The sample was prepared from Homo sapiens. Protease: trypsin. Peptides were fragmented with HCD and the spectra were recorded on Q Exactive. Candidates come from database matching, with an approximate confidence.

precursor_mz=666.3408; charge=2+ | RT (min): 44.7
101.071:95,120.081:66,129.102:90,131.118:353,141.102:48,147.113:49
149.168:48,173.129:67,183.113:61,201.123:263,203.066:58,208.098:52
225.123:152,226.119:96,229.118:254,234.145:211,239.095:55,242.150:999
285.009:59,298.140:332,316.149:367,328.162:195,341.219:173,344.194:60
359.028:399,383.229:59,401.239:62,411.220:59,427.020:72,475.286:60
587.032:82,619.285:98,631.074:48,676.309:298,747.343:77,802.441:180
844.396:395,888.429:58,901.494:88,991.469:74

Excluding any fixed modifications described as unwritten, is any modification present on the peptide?
Yes. Present: carbamidomethylation on C10.

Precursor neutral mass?
Applying (m/z − 1.00728) × 2 yields 1330.667 Da.

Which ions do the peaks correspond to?
147.113 y1+; 234.145 y2+; 619.285 y5+; 676.309 y6+; 747.343 y7+; 844.396 y8+; 991.469 y9+; 242.150 b2+; 341.219 b3+; 129.102 y1-H2O+; 225.123 b2-NH3+; 226.119 int PQ; 101.071 Q immonium; 120.081 F immonium

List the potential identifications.
  LQVFPAGPQC[+57.0215]SK - 0.99

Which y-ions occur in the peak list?
y1, y2, y5, y6, y7, y8 and y9.

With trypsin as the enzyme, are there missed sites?
There are none.